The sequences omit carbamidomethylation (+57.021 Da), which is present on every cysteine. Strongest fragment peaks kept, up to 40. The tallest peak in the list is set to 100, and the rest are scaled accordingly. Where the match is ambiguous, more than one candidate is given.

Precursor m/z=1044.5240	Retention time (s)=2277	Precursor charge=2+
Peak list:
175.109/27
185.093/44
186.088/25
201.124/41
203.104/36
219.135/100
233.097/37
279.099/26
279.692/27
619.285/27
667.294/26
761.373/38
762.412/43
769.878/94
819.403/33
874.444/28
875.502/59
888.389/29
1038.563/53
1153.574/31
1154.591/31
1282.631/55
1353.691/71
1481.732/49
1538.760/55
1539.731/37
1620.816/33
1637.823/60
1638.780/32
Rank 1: KYITQQLYDEAQGVMTTV
Probability correct: 99%
Not ruled out: none
Molecular formula: C92H146N22O31S | Monoisotopic mass: 2087.0245 Da | Precursor mass error: +4.3 ppm | Matched intensity: 81% | Bonds covered: 10 of 17 | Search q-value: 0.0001 | Neutral mass: 2087.033 Da | Order not shown by the fragments: K1-Q6, M15-T16, T17-V18
What each peak is: y2 (219.14), b13++ (769.88), b11 (1353.69), b14 (1637.82), b7 (875.50), b13 (1538.76), b10 (1282.63), b8 (1038.56), b12 (1481.73), internal-TT-H2O (185.09), b6 (762.41), y2-H2O (201.12), b13-NH3++ (761.37), internal-MT (233.10), internal-TT (203.10), b14++ (819.40), b14-NH3 (1620.82), b9 (1153.57), internal-TT-CO (175.11), internal-YD (279.10), internal-QG (186.09)

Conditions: Conditions of this sample: organism: Plasmodium falciparum; strain: NF54; extract: streptavidin pull-down of biotinylated proteins; method: nanoLC-MS/MS Orbitrap Exploris 480 DDA positive mode. Protease for the digest: trypsin. Peptide fragmentation: HCD.